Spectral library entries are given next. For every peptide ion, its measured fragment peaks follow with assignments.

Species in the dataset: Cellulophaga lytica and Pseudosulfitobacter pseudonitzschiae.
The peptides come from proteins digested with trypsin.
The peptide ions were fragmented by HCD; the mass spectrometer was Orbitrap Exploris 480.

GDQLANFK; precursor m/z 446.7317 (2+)
    101.071  52 = imm. Q
    102.055  6
    120.081  27 = imm. F
    127.050  41
    129.102  81 = y1-H2O
    130.086  14 = y1-NH3
    136.076  13
    143.118  4
    145.061  20 = a2
    147.113  35 = y1
    161.074  5
    173.056  37 = b2
    175.119  17
    186.087  13 = int(AN)
    190.082  9
    197.129  12
    204.135  7
    207.113  5
    209.092  10
    214.155  4
    226.082  7
    226.119  6
    234.124  5
    244.093  10 = int(DQ)
    276.159  6
    283.104  7 = b3-H2O
    289.675  4
    294.181  34 = y2
    299.172  9 = int(LAN)
    301.114  23 = b3
    331.186  7
    351.165  13
    351.701  38
    371.182  5
    389.245  5
    391.198  12 = y3-NH3
    394.241  11
    408.224  32 = y3
    417.245  13
    423.225  9
    429.237  5
    431.274  13
    437.760  8
    438.255  6
    462.237  11 = y4-NH3
    468.249  5
    479.262  100 = y4
    485.324  4
    536.309  13
    562.285  8
    564.317  17
    578.346  9
    592.346  70 = y5
    649.395  19
    657.376  6
    661.367  21
    702.393  5
    703.379  45 = y6-NH3
    707.386  8
    720.404  23 = y6
    721.381  5
    778.377  9
    779.392  5
    822.411  13
Certainty: 99%

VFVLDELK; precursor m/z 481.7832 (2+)
    102.055  1 = imm. E
    120.081  62 = imm. F
    129.102  7 = y1-H2O
    130.086  2 = y1-NH3
    136.076  3
    143.118  1
    147.113  8 = y1
    171.113  2
    175.119  1
    177.103  1
    185.165  2 = int(VL-CO)
    187.108  1
    201.123  1 = int(LD-CO)
    213.160  3 = int(VL)
    215.102  1
    217.134  1
    219.149  78 = a2
    229.118  3 = int(LD)
    242.187  1 = y2-H2O
    243.134  1 = int(EL)
    245.077  4 = int(DE)
    247.144  38 = b2
    260.197  11 = y2
    278.154  3
    328.187  6 = int(VLD)
    346.212  3 = b3
    358.161  15 = int(LDE)
    360.228  1 = int(FVL)
    371.229  5 = y3-H2O
    385.204  1
    389.240  8 = y3
    391.192  1
    391.244  1
    410.744  2
    429.237  3
    432.250  1 = y7 2+
    443.253  1
    457.230  15 = int(VLDE)
    471.246  5 = int(LDEL)
    475.261  1
    490.309  1
    504.267  18 = y4
    525.291  1
    542.317  4
    570.311  3
    576.301  1
    599.339  1 = y5-H2O
    604.300  4
    605.330  4
    610.343  2
    617.351  45 = y5
    678.393  3
    698.406  1 = y6-H2O
    716.419  100 = y6
    791.476  2
    809.420  2
    820.475  3
    862.519  1
    863.272  1
    863.489  41 = y7
    865.458  1
    917.522  2
Certainty: 99%